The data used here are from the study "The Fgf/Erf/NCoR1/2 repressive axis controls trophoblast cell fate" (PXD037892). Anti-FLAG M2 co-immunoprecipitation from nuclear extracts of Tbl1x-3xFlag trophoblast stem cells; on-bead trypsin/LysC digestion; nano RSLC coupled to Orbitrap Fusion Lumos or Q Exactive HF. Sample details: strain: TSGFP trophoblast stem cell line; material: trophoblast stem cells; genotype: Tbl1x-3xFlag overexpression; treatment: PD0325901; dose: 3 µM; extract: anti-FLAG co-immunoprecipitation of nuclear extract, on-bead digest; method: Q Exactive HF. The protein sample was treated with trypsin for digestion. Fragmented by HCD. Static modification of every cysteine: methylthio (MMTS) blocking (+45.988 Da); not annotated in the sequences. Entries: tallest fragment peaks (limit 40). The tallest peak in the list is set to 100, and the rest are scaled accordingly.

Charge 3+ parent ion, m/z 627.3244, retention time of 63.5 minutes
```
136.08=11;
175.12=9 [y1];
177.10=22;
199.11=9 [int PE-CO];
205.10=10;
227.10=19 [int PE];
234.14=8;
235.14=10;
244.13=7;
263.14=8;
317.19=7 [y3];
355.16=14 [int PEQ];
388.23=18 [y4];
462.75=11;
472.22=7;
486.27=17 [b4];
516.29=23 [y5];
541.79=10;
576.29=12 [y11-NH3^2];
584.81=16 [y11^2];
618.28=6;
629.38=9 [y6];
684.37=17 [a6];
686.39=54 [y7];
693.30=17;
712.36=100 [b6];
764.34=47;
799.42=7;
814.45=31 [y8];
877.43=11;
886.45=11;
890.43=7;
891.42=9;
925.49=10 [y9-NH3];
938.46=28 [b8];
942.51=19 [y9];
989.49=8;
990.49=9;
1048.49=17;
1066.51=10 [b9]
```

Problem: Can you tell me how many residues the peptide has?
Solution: Number of residues: 17.

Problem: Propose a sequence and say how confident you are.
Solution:
- RLESPEPEQQGLQAAAR [0.99]

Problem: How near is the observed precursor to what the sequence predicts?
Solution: theoretical_mz=627.3255; error=-1.8 ppm.

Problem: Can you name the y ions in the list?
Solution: y1, y3, y4, y5, y6, y7, y8, y9 and y11.

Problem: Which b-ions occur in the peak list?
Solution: b4, b6, b8 and b9.

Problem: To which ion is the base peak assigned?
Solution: m/z 712.36, ion b6, the first 6 residues (RLESPE), charge 1+.